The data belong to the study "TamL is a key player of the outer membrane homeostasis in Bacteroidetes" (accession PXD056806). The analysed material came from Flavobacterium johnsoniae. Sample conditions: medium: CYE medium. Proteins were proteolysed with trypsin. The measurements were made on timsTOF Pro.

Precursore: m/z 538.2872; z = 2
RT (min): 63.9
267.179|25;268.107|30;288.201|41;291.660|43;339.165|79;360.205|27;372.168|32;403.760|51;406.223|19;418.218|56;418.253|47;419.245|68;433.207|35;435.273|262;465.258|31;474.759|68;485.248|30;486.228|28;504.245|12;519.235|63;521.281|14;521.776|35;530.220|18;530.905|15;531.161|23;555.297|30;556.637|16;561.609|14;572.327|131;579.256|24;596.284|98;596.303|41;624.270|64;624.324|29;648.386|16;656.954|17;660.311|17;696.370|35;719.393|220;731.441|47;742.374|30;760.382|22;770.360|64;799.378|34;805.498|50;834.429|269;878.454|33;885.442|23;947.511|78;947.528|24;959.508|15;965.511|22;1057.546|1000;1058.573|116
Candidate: QLDFHFLR, probability 99%
PTMs: none; Calculated monoisotopic mass: 1074.5611 Da; Error: -1.1 ppm; Backbone bonds with an ion: 6 of 7; Protein: Ribonuclease R (rnr, A0A1M5HMR3); Protein positions: 716-723; Species: Flavobacterium johnsoniae; Precursor neutral mass: 1074.560 Da; Order not shown by the fragments: L7-R8
Peak labels: 288.201 y2 +LR, 435.273 y3 +F, 572.327 y4 +H, 719.393 y5 +F, 360.205 y5²⁺, 834.429 y6 +D, 947.511 y7 +L, 504.245 b4, 555.297 y4-NH3, 465.258 y7-H2O²⁺, 339.165 b3-H2O, 486.228 b4-H2O, 624.270 b5-NH3, 770.360 b6-H2O